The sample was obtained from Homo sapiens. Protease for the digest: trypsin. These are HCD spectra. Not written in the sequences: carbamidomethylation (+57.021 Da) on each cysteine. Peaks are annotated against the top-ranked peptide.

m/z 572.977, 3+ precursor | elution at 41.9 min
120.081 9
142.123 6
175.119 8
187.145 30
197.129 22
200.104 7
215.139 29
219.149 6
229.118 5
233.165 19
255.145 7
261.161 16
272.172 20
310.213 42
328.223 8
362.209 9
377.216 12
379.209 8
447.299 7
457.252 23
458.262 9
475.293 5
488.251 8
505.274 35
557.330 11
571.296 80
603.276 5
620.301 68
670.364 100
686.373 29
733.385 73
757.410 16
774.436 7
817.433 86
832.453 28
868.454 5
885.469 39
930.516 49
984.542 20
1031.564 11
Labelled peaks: 175.12 y1; 377.22 y3; 379.21 b7^2+; 458.26 b4; 488.25 y4-17; 505.27 y4; 557.33 b5; 603.28 y5-17; 620.30 y5; 686.37 b6; 733.39 y6; 757.41 b7; 832.45 y7; 885.47 b8; 984.54 b9
Putative IDs:
1. KLTDVEAQVLN(+0.98)QTTR (98%)
Modifications: deamidation on N11
Theoretical neutral mass: 1715.9054 Da
Bonds covered: 10 of 14
From protein: Angiopoietin-2 (ANGPT2, O15123)
Protein positions: 141-155
Species: Homo sapiens
Measured neutral mass: 1715.909 Da
Residues the ladder does not order: K1-D4